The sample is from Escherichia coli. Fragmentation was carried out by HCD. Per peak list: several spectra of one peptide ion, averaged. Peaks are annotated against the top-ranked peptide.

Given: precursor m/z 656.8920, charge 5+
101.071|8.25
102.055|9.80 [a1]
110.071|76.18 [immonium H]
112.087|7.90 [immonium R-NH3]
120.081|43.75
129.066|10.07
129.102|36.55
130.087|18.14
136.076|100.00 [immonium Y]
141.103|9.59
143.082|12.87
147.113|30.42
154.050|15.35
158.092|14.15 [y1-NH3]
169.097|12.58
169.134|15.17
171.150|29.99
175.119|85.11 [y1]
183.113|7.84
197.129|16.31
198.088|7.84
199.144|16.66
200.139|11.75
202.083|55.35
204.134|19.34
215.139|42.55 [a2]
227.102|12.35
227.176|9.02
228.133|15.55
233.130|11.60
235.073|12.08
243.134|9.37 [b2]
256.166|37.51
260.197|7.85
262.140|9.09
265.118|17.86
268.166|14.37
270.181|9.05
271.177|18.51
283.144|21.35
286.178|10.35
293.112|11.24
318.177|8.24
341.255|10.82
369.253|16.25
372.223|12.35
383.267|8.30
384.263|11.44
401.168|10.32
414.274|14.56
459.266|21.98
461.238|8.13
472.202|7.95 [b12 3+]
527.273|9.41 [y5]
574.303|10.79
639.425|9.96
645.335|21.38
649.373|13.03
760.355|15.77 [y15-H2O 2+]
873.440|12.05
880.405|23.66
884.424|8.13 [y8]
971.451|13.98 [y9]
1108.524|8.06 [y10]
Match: EILNTDSM(ox)HYHGSNAGN(deam)GGTVHSDEIASHGR - long shot, 35%; or EILN(deam)TDSM(ox)HYHGSNAGNGGTVHSDEIASHGR - long shot, 10%; or EILNTDSM(ox)HYHGSN(deam)AGNGGTVHSDEIASHGR - long shot, 10%
Localization is not certain.